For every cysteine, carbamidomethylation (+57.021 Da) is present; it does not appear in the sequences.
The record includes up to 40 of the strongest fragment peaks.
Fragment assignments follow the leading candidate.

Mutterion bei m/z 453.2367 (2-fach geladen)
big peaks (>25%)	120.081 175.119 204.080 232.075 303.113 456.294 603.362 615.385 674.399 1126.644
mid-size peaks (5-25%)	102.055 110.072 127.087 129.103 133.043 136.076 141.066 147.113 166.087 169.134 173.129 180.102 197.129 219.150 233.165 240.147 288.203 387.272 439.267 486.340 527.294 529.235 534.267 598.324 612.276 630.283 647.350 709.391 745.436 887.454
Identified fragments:
175.119 → y1
288.203 → y2
456.294 → y4
603.362 → y5
674.399 → y6
745.436 → y7
232.075 → b2
303.113 → b3
439.267 → y4-NH3
133.043 → a1
204.080 → a2
120.081 → F immonium
Candidate sequences: {"CAAFPALR": "99%"}
Molecular formula: C40H64N12O10S
Error: -0.1 ppm
Share of listed intensity explained: 54%
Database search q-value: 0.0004
Order not fixed by the main ion series: P5-A6

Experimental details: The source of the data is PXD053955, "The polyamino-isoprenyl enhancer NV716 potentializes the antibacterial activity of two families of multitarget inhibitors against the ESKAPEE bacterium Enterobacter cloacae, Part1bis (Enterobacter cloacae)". Sample origin: Enterobacter cloacae. The sample: strain: ATCC 23355; material: cell lysate; extract: streptavidin enrichment of click-labelled proteins. Proteins were proteolysed with trypsin. MS/MS acquired on Q Exactive Plus. Peaks come from MaxQuant's processed lists, in which most multiply charged fragments are given as 1+.